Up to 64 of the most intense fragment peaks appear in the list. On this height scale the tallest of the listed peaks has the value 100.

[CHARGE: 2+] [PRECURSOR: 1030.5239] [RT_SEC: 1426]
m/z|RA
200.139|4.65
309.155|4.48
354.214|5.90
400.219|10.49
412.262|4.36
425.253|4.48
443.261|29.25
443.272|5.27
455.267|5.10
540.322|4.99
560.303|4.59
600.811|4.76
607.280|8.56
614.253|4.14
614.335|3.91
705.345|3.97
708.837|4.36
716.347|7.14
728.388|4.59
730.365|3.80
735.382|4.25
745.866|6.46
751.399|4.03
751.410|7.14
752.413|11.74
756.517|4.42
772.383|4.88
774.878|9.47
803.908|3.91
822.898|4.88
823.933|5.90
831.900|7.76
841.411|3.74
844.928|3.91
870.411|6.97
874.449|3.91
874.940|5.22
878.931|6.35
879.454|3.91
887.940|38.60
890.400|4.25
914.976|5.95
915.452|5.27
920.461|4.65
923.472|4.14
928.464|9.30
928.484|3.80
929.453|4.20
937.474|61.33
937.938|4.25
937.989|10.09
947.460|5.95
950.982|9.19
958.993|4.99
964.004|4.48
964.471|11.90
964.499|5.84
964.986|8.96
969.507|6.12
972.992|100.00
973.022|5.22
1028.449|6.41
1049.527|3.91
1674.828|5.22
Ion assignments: {"y8": 728.388, "b2 +AK": 200.139, "b5 +AAT": 443.261, "b8 +PPN": 751.410, "b16++": 745.866, "b19++ +GNL": 887.940, "b20++ +V": 937.474, "b21++ +A": 972.992, "b5-H2O": 425.253, "b19-H2O++": 878.931, "b20-H2O++": 928.464, "b21-NH3++": 964.471, "int PPN": 309.155, "int PPNPSN": 607.280}
Proposed peptide: AKAATPPNPSNPADSAGNLVAP, 90%
Modified residues: none; Formula: C88H142N26O31; Calculated monoisotopic mass: 2059.0334 Da; Precursor error: -0.1 ppm; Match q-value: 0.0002; Protein: BAG family molecular chaperone regulator 3 (Bag3, Q9JLV1); Protein's organism: Mus musculus; Neutral mass: 2059.033 Da; Order not shown by the fragments: A1-K2, A3-T5, P6-N8, P9-D14, S15-A16, G17-L19

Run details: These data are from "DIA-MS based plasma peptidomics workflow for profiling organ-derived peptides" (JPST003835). The biological material was derived from Mus musculus. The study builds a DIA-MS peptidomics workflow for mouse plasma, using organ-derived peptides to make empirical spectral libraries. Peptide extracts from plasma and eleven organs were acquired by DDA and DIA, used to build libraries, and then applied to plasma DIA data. Sample conditions: material: kidney; extract: endogenous peptide extract. Sample preparation did not include digestion with a protease. Spectra were acquired on timsTOF HT.